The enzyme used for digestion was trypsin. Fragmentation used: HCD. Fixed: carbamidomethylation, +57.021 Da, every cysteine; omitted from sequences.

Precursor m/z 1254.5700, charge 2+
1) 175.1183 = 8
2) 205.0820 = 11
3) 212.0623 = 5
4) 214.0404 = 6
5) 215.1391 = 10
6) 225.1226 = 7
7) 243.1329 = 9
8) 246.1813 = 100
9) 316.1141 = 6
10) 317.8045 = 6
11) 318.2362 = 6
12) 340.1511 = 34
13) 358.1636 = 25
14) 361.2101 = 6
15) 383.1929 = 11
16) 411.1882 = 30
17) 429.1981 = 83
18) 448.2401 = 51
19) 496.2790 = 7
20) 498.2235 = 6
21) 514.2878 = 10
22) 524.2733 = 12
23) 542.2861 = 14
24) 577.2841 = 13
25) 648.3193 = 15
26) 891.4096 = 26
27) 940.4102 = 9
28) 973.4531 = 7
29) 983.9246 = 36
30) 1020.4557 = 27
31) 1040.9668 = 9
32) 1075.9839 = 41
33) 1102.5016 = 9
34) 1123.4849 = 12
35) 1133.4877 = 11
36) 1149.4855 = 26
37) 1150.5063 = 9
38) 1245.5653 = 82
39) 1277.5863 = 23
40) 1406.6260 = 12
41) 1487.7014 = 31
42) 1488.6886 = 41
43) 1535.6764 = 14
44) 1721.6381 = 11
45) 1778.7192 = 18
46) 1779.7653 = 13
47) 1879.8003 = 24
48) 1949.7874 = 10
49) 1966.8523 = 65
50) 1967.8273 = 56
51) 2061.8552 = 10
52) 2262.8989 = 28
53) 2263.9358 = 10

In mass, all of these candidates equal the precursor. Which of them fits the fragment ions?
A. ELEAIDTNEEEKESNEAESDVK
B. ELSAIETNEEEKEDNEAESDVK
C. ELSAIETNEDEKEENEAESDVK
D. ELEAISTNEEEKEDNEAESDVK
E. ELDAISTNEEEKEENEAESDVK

Candidate E. b and y ions that find a matching peak: 9 for A, 11 for B, 16 for C, 10 for D and 25 for E.

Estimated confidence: 99%
Ion assignments: 246.18 -> y2; 429.20 -> b4; 1245.57 -> precursor-H2O++; 1966.85 -> y17; 448.24 -> y4; 1488.69 -> b13; 1075.98 -> y19++; 983.92 -> y17++; 340.15 -> b3-H2O; 411.19 -> b4-H2O; 2262.90 -> b20; 1020.46 -> y9; 1149.49 -> y10; 891.41 -> y8; 358.16 -> b3; 1879.80 -> y16; 1277.59 -> y11; 648.32 -> y6; 542.29 -> b5; 1535.68 -> y13; 577.28 -> y5; 1406.63 -> y12; 524.27 -> b5-H2O; 1133.49 -> y20++; 1949.79 -> y17-NH3; 514.29 -> a5; 215.14 -> a2; 940.41 -> y16++; 243.13 -> b2; 1102.50 -> b10; 973.45 -> b9; 225.12 -> b2-H2O; 361.21 -> y3